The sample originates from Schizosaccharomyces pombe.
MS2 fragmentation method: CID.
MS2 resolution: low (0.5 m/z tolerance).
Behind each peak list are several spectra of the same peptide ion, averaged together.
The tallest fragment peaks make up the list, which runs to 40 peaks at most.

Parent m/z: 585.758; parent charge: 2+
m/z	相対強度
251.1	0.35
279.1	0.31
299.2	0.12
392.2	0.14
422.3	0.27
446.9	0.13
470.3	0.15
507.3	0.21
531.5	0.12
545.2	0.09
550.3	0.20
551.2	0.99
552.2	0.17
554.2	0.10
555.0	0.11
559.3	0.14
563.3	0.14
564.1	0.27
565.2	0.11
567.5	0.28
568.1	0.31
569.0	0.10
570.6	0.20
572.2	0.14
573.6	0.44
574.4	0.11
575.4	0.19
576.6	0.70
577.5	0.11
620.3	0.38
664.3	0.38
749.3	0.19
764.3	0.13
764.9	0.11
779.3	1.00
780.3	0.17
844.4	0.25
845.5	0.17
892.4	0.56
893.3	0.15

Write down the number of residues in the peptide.
The peptide has 9 residues.

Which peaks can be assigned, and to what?
422.3 y(3)+
551.2 y(4)+
664.3 y(5)+
779.3 y(6)+
892.4 y(7)+
446.9 y(7)++
279.1 b(2)+
392.2 b(3)+
507.3 b(4)+
620.3 b(5)+
749.3 b(6)+
251.1 a(2)+
576.6 precursor-H2O++
552.2 y(4)+ isotope
780.3 y(6)+ isotope
893.3 y(7)+ isotope

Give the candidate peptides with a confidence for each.
DYLDIEC[Carbamidomethyl]SR 0.99

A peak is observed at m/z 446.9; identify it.
The ion y(7)++ accounts for m/z 446.9: the last 7 residues (LDIECSR), charge 2+.

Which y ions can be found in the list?
y3, y4, y5, y6 and y7.

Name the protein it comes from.
Uncharacterized protein C13G6.09 (SPAC13G6.09, Q09787), residues 18 to 26.

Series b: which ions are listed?
b2, b3, b4, b5 and b6.